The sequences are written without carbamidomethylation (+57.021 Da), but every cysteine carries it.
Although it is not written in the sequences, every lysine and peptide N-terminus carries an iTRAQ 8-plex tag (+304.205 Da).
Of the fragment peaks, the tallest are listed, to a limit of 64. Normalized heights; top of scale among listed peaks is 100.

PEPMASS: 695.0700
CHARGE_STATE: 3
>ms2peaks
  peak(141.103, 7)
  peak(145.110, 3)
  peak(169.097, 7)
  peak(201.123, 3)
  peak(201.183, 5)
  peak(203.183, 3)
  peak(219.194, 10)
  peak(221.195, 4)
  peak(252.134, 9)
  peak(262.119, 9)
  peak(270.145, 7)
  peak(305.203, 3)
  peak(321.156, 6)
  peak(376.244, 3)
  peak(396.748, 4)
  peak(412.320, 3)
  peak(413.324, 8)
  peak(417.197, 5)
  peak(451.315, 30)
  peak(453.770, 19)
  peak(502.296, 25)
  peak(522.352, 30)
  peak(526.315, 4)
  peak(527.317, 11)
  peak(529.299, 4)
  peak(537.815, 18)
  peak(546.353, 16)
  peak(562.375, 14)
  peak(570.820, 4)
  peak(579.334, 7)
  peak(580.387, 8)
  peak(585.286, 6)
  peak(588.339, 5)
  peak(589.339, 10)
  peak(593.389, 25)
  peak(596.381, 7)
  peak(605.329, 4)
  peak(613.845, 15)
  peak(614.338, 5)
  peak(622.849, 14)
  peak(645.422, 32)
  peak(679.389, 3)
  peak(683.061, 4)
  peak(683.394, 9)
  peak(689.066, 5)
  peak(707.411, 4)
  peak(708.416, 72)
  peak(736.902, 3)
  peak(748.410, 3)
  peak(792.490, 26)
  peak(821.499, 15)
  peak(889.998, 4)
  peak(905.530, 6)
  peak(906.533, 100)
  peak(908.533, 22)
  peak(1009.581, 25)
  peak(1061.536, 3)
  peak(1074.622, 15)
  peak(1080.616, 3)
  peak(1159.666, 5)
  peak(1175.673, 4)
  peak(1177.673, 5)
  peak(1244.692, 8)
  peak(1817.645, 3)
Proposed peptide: AGLVFNPATSLDAAK
Match confidence: firm
Theoretical neutral mass: 2082.1935 Da | Explained intensity: 66% | Backbone bonds with an ion: 12 of 14 | Measured neutral mass: 2082.188 Da | Stretches of unproven order: A1-L3
Marked peaks: 451.32 -> y1; 522.35 -> y2; 593.39 -> y3; 708.42 -> y4; 821.50 -> y5; 908.53 -> y6; 1009.58 -> y7; 1080.62 -> y8; 1177.67 -> y9; 589.34 -> y9^2+; 546.35 -> b3; 645.42 -> b4; 792.49 -> b5; 906.53 -> b6; 1074.62 -> b8; 1175.67 -> b9; 1159.67 -> y9-H2O; 1244.69 -> b10-H2O; 689.07 -> precursor-H2O^3+; 141.10 -> PA-CO internal; 169.10 -> PA internal; 201.12 -> SL internal; 252.13 -> PAT-H2O internal; 262.12 -> FN internal; 270.15 -> PAT internal; 417.20 -> TSLD internal; 585.29 -> PATSLD internal

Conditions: The sample was sourced from Phaeodactylum tricornutum. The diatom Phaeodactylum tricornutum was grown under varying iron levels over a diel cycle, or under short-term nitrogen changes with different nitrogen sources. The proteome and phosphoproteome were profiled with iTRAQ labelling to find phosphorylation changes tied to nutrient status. Recorded for this sample: material: cells; fraction: fraction 2. The instrument was LTQ Orbitrap Velos.